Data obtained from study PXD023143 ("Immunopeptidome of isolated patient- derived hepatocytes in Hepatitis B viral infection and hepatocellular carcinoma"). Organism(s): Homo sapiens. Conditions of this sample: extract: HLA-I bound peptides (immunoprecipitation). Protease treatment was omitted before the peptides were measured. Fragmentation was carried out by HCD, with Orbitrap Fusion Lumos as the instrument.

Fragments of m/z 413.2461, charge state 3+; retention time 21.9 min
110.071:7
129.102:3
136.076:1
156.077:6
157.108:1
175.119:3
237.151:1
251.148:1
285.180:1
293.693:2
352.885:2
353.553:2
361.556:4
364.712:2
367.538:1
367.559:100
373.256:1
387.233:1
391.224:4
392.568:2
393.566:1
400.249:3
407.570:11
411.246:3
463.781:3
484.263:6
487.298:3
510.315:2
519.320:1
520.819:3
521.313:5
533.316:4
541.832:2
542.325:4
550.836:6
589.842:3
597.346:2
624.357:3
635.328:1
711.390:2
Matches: {"RRTSINVVRH": "99%"}
Mods: none
Monoisotopic mass: 1236.7163 Da
Share of listed intensity explained: 25%
Backbone bonds with an ion: 7 of 9
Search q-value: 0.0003
From protein: Carbamoyl-phosphate synthase [ammonia], mitochondrial (CPS1, P31327)
Organism: Homo sapiens
Observed mass: 1236.716 Da
Stretches of unproven order: T3-S4
Explained peaks:
110.071:7 "Imm-H"
129.102:3 "none"
136.076:1 "none"
156.077:6 "y1"
157.108:1 "b2 2+"
175.119:3 "none"
237.151:1 "none"
251.148:1 "b4 2+"
285.180:1 "none"
293.693:2 "none"
352.885:2 "none"
353.553:2 "none"
361.556:4 "none"
364.712:2 "b6 2+"
367.538:1 "none"
367.559:100 "none"
373.256:1 "none"
387.233:1 "none"
391.224:4 "none"
392.568:2 "none"
393.566:1 "none"
400.249:3 "none"
407.570:11 "precursor-NH3 3+"
411.246:3 "y3"
463.781:3 "b8 2+"
484.263:6 "b4-NH3"
487.298:3 "none"
510.315:2 "y4"
519.320:1 "none"
520.819:3 "none"
521.313:5 "none"
533.316:4 "b9-NH3 2+"
541.832:2 "b9 2+"
542.325:4 "none"
550.836:6 "none"
589.842:3 "none"
597.346:2 "b5-NH3"
624.357:3 "y5"
635.328:1 "none"
711.390:2 "b6-NH3"